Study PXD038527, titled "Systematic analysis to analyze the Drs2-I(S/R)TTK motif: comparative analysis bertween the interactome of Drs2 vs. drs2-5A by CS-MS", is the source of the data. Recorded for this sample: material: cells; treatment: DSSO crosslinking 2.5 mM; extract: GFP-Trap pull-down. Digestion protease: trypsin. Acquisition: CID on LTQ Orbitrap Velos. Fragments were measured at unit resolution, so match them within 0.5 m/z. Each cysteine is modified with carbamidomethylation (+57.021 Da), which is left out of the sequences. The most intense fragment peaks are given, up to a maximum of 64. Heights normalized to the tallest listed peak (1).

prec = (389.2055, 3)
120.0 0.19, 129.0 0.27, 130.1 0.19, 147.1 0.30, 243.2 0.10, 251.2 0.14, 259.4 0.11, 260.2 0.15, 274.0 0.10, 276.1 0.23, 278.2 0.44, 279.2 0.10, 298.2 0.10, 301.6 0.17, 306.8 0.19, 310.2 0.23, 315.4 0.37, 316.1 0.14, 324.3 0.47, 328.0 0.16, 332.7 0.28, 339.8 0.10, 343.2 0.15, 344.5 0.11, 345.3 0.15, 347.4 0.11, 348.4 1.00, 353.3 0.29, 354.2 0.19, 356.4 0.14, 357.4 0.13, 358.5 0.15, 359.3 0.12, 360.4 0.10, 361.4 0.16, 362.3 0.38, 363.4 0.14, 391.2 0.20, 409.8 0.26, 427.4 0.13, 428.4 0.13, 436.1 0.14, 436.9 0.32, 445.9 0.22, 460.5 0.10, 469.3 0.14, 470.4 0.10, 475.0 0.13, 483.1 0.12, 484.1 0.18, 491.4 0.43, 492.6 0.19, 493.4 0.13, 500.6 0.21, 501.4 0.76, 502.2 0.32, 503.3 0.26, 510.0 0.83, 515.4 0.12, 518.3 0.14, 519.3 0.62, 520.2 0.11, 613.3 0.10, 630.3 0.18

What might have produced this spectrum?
{"FKQNEQIMK": "99%"}

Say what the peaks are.
y(1)+ (147.1), b(2)+ (276.1), y(2)+ (278.2), b(5)++ (324.3), y(3)+ (391.2), y(7)++ (445.9), y(8)++ (510.0), b(4)+ (518.3), y(4)+ (519.3), y(4)+ isotope (520.2)